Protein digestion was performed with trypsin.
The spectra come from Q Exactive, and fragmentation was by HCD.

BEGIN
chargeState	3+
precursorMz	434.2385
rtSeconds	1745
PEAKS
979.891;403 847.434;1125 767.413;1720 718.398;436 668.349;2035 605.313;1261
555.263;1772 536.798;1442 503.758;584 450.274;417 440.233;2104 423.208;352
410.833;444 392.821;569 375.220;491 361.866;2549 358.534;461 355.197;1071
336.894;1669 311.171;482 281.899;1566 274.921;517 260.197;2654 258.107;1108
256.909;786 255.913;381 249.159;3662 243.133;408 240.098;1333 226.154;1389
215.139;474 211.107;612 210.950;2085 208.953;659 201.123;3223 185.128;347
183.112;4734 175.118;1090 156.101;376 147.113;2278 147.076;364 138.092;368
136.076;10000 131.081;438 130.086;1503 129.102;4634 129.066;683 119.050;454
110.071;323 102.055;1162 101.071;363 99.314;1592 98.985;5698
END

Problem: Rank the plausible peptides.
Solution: EVPKELTEDLK
Confidence in the match: 99%

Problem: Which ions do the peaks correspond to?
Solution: {"147.113": "y1+", "260.197": "y2+", "375.220": "y3+", "605.313": "y5+", "718.398": "y6+", "847.434": "y7+", "536.798": "y9++", "129.102": "y1-H2O+", "130.086": "y1-NH3+", "211.107": "b2-H2O+", "102.055": "a1+", "201.123": "a2+", "355.197": "PKE internal"}

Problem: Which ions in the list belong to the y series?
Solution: y1, y2, y3, y5, y6, y7 and y9.